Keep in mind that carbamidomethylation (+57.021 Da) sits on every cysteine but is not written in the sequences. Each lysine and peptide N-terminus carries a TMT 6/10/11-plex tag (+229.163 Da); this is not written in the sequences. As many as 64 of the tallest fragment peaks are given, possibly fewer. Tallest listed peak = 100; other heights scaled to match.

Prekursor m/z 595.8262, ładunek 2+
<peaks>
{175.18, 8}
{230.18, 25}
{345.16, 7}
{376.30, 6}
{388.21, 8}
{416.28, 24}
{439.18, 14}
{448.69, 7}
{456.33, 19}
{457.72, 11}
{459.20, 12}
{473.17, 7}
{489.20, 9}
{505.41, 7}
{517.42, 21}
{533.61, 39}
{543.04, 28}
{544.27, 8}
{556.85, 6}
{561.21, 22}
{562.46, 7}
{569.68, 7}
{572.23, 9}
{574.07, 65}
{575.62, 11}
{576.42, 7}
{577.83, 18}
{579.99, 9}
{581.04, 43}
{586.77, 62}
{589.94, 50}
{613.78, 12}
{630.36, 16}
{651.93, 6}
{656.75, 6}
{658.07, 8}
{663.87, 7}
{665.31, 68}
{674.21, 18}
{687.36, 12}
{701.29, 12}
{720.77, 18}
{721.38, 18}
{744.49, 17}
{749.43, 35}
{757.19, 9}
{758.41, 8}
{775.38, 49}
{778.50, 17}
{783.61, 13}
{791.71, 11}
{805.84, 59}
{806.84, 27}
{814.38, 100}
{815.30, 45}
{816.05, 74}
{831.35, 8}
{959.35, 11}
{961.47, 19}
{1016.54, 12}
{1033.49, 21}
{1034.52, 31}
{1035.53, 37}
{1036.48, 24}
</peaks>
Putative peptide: WTLGGSQGR
Reliability: 0.99
Modified residues: only the fixed ones
Elemental formula: C49[13C]4H84N15[15N]O15
Mass error: -2.4 ppm
Intensity explained: 21%
Bonds covered: 8 of 8
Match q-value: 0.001
Precursor neutral mass: 1189.638 Da
Residues the ladder does not order: none
Peak identities:
175.18	y1
388.21	a1 or y8²⁺
416.28	b1
489.20	a2
517.42	b2
561.21	y6
586.77	precursor-H2O²⁺
630.36	b3
674.21	y7
687.36	b4
744.49	b5
775.38	y8
831.35	b6
959.35	b7
1016.54	b8

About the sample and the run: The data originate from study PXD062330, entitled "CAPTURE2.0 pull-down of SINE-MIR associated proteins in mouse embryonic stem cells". Sample origin: Mus musculus. Cleaved with trypsin. The spectra come from Orbitrap Eclipse, and fragmentation was by CID. Expect fragment mass errors of up to 0.5 m/z.